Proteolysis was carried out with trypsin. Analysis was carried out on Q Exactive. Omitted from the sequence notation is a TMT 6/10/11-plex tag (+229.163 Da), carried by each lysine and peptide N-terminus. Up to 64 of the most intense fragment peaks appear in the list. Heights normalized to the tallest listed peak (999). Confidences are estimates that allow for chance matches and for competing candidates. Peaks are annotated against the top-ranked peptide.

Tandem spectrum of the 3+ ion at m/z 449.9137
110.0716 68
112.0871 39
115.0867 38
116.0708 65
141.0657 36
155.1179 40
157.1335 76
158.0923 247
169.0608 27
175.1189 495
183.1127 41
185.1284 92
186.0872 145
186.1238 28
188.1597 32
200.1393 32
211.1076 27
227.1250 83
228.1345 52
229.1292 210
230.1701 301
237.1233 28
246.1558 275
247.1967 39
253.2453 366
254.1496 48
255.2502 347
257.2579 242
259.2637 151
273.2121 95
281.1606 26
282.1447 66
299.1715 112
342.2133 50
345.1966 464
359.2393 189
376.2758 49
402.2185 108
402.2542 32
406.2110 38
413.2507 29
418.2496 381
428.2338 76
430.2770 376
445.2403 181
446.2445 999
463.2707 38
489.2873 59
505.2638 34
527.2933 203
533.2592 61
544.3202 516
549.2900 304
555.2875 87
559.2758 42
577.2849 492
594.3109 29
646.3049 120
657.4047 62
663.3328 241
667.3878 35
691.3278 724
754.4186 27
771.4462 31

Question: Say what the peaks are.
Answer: 175.1189 (y1); 246.1558 (y2); 359.2393 (y3); 430.2770 (y4); 544.3202 (y5); 657.4047 (y6); 771.4462 (y7); 345.1966 (b1); 446.2445 (b2); 577.2849 (b3); 691.3278 (b4); 158.0923 (y1-NH3); 229.1292 (y2-NH3); 342.2133 (y3-NH3); 413.2507 (y4-NH3); 527.2933 (y5-NH3); 754.4186 (y7-NH3); 428.2338 (b2-H2O); 559.2758 (b3-H2O); 418.2496 (a2); 549.2900 (a3); 663.3328 (a4); 157.1335 (internal AL-CO); 185.1284 (internal AL); 186.0872 (internal NA); 200.1393 (internal NI-CO); 228.1345 (internal NI); 299.1715 (internal INA); 112.0871 (R-NH3 immonium); 230.1701 (tag ion)

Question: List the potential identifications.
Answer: DTMNINALAR
Match probability: 99%

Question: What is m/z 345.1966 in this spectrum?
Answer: The ion at m/z 345.1966 is b1, corresponding to the first residue (D), charge 1+.